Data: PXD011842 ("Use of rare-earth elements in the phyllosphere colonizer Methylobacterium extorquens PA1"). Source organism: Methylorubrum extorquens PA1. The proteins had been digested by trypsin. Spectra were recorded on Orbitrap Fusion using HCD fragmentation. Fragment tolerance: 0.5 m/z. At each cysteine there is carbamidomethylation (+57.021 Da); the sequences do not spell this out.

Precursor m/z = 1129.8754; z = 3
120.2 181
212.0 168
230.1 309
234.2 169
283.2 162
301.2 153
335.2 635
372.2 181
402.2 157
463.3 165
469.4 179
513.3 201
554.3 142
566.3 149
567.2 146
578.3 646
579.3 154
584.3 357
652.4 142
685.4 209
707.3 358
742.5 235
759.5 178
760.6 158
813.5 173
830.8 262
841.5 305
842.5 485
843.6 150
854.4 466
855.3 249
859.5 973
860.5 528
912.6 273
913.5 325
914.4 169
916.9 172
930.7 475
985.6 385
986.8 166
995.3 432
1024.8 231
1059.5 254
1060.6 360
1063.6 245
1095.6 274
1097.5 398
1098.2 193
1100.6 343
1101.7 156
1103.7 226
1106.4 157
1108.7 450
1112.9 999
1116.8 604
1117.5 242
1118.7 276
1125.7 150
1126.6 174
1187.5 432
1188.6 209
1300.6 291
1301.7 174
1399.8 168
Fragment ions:
- 234.2: y2+ +SK
- 335.2: y3+ +T
- 463.3: y4+ +Q
- 578.3: y5+ +D
- 707.3: y6+ +E
- 854.4: y7+ +F
- 985.6: y8+ +M
- 1100.6: y9+ +D
- 1187.5: y10+ +S
- 1300.6: y11+ +I
- 1399.8: y12+ +V
- 372.2: b4+
- 859.5: b9+
- 995.3: b20++
- 554.3: b6-H2O+
- 685.4: b7-H2O+
- 841.5: b9-H2O+
- 913.5: b10-NH3+
- 230.1: a3+
- 120.2: immonium F
- 579.3: y5+ iso1
- 855.3: y7+ iso1
- 860.5: b9+ iso1
- 914.4: b10-NH3+ iso1
- 986.8: y8+ iso1
- 1101.7: y9+ iso1
- 1188.6: y10+ iso1
- 1301.7: y11+ iso1
Interpretation: TGVNSLMGVAPTAQDFVTQAVISDMFEDQTSK
Reliability: probable
Modified residues: none
Elemental formula: C145H231N37O52S2
Monoisotopic mass: 3386.6010 Da
Backbone bonds with an ion: 13 of 31
Protein: DUF305 domain-containing protein (BK022_13360, A0A1S1P4R1)
Position in protein: 30-61
Organism: Methylorubrum extorquens
Measured neutral mass: 3386.604 Da